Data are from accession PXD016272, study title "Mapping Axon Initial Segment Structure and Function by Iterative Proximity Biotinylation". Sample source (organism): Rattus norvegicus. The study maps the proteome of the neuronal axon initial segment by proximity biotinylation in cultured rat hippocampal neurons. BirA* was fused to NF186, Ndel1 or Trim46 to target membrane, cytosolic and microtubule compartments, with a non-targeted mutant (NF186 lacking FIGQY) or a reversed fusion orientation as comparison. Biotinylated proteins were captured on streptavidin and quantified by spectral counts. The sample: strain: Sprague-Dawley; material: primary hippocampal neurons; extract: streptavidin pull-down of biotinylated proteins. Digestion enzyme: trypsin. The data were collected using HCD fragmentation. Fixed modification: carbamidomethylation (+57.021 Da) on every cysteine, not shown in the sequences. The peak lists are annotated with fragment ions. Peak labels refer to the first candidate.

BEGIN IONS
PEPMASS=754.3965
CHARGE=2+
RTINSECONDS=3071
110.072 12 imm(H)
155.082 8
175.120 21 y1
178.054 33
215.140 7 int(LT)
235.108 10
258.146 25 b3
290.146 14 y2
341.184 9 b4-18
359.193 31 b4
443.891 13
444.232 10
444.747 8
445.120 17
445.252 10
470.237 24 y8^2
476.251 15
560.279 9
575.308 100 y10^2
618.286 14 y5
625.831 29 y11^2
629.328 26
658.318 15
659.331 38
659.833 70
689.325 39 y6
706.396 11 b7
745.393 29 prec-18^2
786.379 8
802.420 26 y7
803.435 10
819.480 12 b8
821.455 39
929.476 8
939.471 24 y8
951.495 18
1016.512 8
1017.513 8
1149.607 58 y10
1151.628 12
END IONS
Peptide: SGLTPLHLAAQEDR
ID confidence: confident
Modifications: none
Matched intensity: 55%
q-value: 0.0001
Taxon: Rattus norvegicus
Neutral mass: 1506.778 Da
Order not shown by the fragments: S1-L3, P5-L6, A10-E12